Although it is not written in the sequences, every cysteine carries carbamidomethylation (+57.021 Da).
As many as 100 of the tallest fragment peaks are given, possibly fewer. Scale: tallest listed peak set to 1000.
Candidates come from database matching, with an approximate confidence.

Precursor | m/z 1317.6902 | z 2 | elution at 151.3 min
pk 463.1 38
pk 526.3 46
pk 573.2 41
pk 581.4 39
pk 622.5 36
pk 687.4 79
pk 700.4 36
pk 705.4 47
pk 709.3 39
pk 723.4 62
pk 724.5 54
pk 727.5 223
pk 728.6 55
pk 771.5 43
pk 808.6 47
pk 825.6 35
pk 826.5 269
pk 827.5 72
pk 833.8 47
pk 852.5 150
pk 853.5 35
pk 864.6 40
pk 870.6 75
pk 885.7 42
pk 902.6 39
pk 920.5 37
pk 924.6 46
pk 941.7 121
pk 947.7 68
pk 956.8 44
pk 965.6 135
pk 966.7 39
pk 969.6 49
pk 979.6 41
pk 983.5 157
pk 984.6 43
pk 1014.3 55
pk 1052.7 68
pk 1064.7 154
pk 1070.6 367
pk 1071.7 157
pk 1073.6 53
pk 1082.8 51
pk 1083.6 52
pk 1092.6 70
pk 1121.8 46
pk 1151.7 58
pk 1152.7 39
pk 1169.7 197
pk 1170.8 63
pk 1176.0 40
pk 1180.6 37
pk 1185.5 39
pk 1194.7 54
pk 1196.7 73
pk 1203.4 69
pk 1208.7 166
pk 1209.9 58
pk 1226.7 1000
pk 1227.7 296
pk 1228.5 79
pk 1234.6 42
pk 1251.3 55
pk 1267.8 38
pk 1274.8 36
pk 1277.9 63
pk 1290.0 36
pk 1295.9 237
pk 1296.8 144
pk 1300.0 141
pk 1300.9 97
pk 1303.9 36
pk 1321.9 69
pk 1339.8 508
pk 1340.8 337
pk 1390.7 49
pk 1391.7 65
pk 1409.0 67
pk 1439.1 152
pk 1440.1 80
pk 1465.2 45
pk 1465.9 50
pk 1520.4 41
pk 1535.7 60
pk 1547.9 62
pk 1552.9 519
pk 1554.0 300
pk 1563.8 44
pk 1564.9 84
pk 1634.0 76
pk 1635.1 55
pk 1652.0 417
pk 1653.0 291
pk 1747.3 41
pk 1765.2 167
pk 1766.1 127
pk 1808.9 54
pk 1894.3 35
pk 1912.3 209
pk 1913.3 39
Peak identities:
  581.4 y5-H2O
  705.4 b6-H2O
  723.4 b6
  727.5 y7
  728.6 y7 isotope
  808.6 y8-H2O
  826.5 y8 or y16++
  852.5 b7-H2O
  870.6 b7
  924.6 y9-NH3
  941.7 y9
  965.6 b8-H2O
  966.7 b8-H2O isotope
  983.5 b8
  984.6 b8 isotope
  1014.3 y19++
  1052.7 y10-H2O
  1064.7 b9-H2O or y20++
  1070.6 y10
  1071.7 y10 isotope
  1082.8 b9
  1151.7 y11-H2O
  1169.7 y11
  1170.8 y11 isotope
  1196.7 b10
  1208.7 y12-H2O
  1226.7 y12
  1227.7 y12 isotope
  1267.8 a11
  1295.9 b11
  1296.8 b11 isotope
  1321.9 y13-H2O
  1339.8 y13
  1340.8 y13 isotope
  1390.7 b12-H2O
  1465.9 b13
  1547.9 b14-NH3
  1552.9 y15
  1554.0 y15 isotope
  1564.9 b14
  1634.0 y16-H2O
  1652.0 y16
  1653.0 y16 isotope
  1765.2 y17
  1766.1 y17 isotope
  1808.9 b16
  1912.3 y18
  1913.3 y18 isotope
Call: TYELTDFIVNVLGVEDVGATLHTK
Match confidence: very high
PTMs: none | Formula: C119H188N28O39 | Theoretical neutral mass: 2633.3588 Da | Explained intensity: 74% | Source protein: Lactate utilization protein A (lutA, O07020) | Location: 107-130 | Residues whose order the peaks leave open: T1-T5, G18-K24

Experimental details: The sample was taken from Bacillus subtilis subsp. subtilis str. 168. Recorded for this sample: strain: 168 trp+; material: cells; extract: trypsin digest; method: LTQ Orbitrap Elite, CID. Cleavage enzyme: trypsin. Peptides were fragmented with CID. Fragment m/z values are accurate only to about 0.5.